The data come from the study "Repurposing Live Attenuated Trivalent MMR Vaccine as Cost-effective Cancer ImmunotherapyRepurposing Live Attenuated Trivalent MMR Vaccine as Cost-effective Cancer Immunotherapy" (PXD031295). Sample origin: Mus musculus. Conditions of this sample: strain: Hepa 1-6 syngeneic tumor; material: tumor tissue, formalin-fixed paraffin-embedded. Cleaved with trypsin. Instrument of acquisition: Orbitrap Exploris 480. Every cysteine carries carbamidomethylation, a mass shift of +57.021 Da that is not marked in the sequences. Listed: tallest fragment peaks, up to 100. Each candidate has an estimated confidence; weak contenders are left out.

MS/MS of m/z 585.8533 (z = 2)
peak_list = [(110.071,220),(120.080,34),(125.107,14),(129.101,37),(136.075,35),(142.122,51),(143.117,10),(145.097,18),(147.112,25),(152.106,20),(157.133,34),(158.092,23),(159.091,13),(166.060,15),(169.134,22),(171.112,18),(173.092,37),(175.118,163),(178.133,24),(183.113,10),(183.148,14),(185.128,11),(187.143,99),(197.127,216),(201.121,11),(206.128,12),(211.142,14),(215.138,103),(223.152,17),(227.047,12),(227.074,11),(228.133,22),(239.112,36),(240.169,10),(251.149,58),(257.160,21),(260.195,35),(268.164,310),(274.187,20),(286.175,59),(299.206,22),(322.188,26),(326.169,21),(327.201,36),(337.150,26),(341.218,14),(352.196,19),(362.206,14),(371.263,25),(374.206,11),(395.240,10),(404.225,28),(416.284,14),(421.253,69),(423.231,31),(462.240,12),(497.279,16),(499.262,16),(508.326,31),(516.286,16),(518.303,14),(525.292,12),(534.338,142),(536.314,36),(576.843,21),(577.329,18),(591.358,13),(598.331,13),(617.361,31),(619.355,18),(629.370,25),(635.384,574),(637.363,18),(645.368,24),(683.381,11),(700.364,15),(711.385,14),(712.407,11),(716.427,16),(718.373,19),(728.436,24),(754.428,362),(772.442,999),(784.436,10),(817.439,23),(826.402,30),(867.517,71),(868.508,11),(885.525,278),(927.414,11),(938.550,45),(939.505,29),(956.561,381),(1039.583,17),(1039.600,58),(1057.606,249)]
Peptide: LTALHTLFVR - very high, 99%
Mods: none; Molecular formula: C55H91N15O13; Theoretical neutral mass: 1169.6921 Da; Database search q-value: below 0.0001; Source protein: Eosinophil peroxidase (Epx, P49290); Position in protein: 385-394; Taxon: Mus musculus; Neutral mass: 1169.692 Da; Residues the ladder does not order: none
Annotation:
110.071  immonium H
120.080  immonium F
145.097  int(TA-CO)
157.133  int(AL-CO)
158.092  y1-NH3
173.092  int(TA)
175.118  y1
185.128  int(AL)
187.143  a2
197.127  b2-H2O
215.138  b2
239.112  int(HT)
251.149  int(LH)
257.160  y2-NH3
268.164  b3-H2O
274.187  y2
286.175  b3
322.188  int(ALH)
352.196  int(LHT)
362.206  int(TLF)
404.225  y3-NH3
421.253  y3
423.231  int(TALH)
499.262  int(HTLF)
518.303  b5-H2O
534.338  y4
536.314  b5
576.843  parent-H2O 2+
619.355  b6-H2O
635.384  y5
637.363  b6
754.428  y6-H2O
772.442  y6
867.517  y7-H2O
885.525  y7
938.550  y8-H2O
956.561  y8
1039.600  y9-H2O
1057.606  y9